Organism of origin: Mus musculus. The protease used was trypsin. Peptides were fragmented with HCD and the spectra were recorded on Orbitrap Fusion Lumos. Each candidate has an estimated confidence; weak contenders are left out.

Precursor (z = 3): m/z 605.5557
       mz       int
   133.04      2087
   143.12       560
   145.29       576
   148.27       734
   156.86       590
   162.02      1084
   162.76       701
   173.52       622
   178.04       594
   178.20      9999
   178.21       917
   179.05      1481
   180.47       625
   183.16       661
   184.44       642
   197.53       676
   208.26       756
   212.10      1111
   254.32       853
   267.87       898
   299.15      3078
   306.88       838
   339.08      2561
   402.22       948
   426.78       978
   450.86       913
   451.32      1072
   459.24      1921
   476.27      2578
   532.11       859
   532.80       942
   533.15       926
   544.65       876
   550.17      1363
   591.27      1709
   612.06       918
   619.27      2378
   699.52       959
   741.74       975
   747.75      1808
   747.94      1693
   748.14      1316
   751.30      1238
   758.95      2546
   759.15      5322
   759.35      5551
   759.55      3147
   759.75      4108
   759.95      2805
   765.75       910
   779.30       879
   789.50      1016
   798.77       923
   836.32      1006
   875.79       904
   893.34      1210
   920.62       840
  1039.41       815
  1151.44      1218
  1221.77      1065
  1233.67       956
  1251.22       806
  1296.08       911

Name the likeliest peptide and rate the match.
[TMT6plex]-DGGC[Carbamidomethyl]C[Carbamidomethyl]GGSGNNPNC[Carbamidomethyl]C[Carbamidomethyl]
Match confidence: high

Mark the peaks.
339.08,y2
619.27,b4
133.04,imm. C(cam)
459.24,b3
591.27,a4
179.05,y1
550.17,y4
751.30,a5
1151.44,b10
893.34,b7
836.32,b6
402.22,b2
533.15,y4-NH3
779.30,b5

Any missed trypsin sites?
No missed sites.

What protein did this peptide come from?
Xanthine dehydrogenase/oxidase (Xdh, Q00519), residues 168 to 182.